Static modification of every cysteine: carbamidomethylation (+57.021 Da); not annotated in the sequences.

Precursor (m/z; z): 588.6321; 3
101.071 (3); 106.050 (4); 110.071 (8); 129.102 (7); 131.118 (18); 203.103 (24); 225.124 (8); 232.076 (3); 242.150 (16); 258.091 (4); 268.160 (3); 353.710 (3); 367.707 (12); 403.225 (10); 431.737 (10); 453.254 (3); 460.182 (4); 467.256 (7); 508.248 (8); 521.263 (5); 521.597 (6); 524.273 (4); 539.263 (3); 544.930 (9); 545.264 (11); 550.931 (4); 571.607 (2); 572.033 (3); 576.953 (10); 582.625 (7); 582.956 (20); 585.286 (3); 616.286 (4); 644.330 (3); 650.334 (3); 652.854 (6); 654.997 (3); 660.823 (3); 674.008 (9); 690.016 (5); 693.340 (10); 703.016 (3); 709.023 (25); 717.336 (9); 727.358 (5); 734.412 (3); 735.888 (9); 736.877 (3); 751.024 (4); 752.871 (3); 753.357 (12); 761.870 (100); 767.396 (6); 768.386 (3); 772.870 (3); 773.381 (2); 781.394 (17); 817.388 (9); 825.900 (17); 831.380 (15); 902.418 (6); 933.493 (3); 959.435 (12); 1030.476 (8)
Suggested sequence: LQHRAQAGANTRPCPS [secure, 99%]
Modified residues: only the fixed ones
Elemental formula: C71H118N28O23S
Theoretical neutral mass: 1762.8645 Da
Error: +5.6 ppm
Bonds covered: 13 of 15
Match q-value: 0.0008
Protein's organism: Homo sapiens
Residues the ladder does not order: A5-Q6, P13-C14
Peak identities:
y1 106.050
y2 203.103
y4 460.182
y5 616.286
y6 717.336
y7 831.380
y8 902.418
y9 959.435
y10 1030.476
y13²⁺ 693.340
y14²⁺ 761.870
y14³⁺ 508.248
y15²⁺ 825.900
y15³⁺ 550.931
b2 242.150
b4²⁺ 268.160
b6 734.412
b6²⁺ 367.707
b7²⁺ 403.225
b8²⁺ 431.737
b9²⁺ 467.256
b10²⁺ 524.273
b12²⁺ 652.854
b14²⁺ 781.394
y14-H2O²⁺ 752.871
y14-NH3²⁺ 753.357
y15-NH3²⁺ 817.388
b2-NH3 225.124
p-H2O³⁺ 582.625
p-NH3³⁺ 582.956
int PC 258.091
immonium Q 101.071
immonium H 110.071

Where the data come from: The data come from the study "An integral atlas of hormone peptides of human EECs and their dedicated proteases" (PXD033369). Sample: Homo sapiens. The sample: genotype: wild type. Digestion: none; peptides measured without protease treatment. Analysis was carried out on Orbitrap Exploris 480.